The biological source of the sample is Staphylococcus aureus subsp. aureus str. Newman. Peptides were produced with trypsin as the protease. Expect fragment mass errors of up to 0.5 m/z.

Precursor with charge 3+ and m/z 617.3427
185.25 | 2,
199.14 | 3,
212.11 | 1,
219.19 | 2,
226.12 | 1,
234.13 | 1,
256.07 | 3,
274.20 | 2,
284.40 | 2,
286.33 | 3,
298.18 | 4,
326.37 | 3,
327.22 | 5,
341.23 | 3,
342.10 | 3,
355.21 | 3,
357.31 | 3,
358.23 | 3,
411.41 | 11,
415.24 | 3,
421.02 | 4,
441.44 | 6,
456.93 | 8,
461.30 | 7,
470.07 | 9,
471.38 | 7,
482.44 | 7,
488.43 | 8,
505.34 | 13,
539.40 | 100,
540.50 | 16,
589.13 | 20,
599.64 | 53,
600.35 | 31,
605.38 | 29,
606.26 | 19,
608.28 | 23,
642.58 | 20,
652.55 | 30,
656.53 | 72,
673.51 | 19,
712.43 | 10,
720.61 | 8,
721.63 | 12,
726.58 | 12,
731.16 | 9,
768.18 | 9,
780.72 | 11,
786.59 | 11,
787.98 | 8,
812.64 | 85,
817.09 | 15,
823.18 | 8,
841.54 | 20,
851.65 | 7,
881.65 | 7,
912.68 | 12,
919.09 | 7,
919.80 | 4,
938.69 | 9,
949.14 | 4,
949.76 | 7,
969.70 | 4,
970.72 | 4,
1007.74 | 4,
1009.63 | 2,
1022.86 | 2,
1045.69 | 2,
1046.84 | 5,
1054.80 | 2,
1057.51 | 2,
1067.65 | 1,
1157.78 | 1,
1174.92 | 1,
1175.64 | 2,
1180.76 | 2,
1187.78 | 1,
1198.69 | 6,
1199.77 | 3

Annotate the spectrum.
y1 +R[Label:13C(6)15N(4)] at 185.25, y2 +L at 298.18, y3 +L at 411.41, y4 +A at 482.44, y5 +G at 539.40, y6 +I at 652.55, y8 +DN at 881.65, y8(2+) at 441.44, y9 +G at 938.69, y9(2+) at 470.07, y10 +A at 1009.63, y10(2+) at 505.34, y12(2+) +AE at 605.38, b6 at 712.43, b7 +E at 841.54, b8 +A at 912.68, b8(2+) at 456.93, b9 +G at 969.70, b11 +DN at 1198.69, b11(2+) at 599.64, b12(2+) +I at 656.53, b14(2+) +GA at 720.61, b15-H2O(2+) at 768.18, y5 iso1 at 540.50, b11 iso1 at 1199.77

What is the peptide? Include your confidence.
K[Label:13C(6)15N(2)]LLDYAEAGDNIGALLR[Label:13C(6)15N(4)]
Probability: 99%

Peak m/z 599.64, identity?
The annotation at m/z 599.64 is b11(2+), which stands for the first 11 residues (KLLDYAEAGDN), charge 2+.